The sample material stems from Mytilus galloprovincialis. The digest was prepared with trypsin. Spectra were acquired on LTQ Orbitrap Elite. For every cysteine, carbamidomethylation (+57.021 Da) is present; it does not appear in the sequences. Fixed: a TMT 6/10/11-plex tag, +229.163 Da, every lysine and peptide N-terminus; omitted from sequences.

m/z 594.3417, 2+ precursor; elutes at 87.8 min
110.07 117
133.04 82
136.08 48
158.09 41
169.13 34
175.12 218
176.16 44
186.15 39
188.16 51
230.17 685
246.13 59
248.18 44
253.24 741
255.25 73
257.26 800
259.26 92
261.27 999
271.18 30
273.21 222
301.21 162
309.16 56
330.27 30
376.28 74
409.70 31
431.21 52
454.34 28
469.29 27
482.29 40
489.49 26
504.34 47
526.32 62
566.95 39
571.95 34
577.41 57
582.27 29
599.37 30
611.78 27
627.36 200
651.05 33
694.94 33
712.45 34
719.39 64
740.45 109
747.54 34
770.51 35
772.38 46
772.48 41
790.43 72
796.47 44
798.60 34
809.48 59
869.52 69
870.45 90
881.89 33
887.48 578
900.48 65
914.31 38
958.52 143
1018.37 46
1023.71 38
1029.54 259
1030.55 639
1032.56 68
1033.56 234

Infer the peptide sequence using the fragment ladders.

A neutral mass of 1186.669 Da follows from the precursor at m/z 594.3417 with charge 2+.

Here is the y series, read from the C-terminus and starting from water plus a proton (19.018):
y1 175.12: +156.10 = R
y(n) 719.39: +544.27 = a stretch that the mass alone does not identify
y(n) 790.43: +71.04 = A
y(n) 887.48: +97.05 = P
Last y ion to MH+: 300.20 = A with the terminal +229.16

b series (read from the N-terminus; start 1.007, a proton):
b1 301.21: +300.20 = A with the terminal +229.16
b3 469.29: +168.08 = a gap that could be A + P
b4 526.32: +57.03 = G
b5 627.36: +101.04 = T
b6 740.45: +113.09 = L/I
b7 900.48: +160.03 = C(+57.02)
Gap from the last b ion to MH+ - H2O: 269.19 = a gap that could be L/I + R

Joining the ladders at b 900.48 and y 175.12: 113.08 = L/I

The matched peptide is APAGTLCLR, calculated mass 1186.670 Da. The steps do not tell L from I, so the letters chosen there are not shown by the ladders.

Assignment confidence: very high
Matched peaks: 175.12 -> y1 | 719.39 -> y6 | 790.43 -> y7 | 887.48 -> y8 | 301.21 -> b1 | 469.29 -> b3 | 526.32 -> b4 | 627.36 -> b5 | 740.45 -> b6 | 900.48 -> b7 | 158.09 -> y1-NH3 | 271.18 -> y2-NH3 | 431.21 -> y3-NH3 | 870.45 -> y8-NH3 | 273.21 -> a1 | 599.37 -> a5 | 712.45 -> a6 | 133.04 -> immonium C(cam) | 230.17 -> intact tag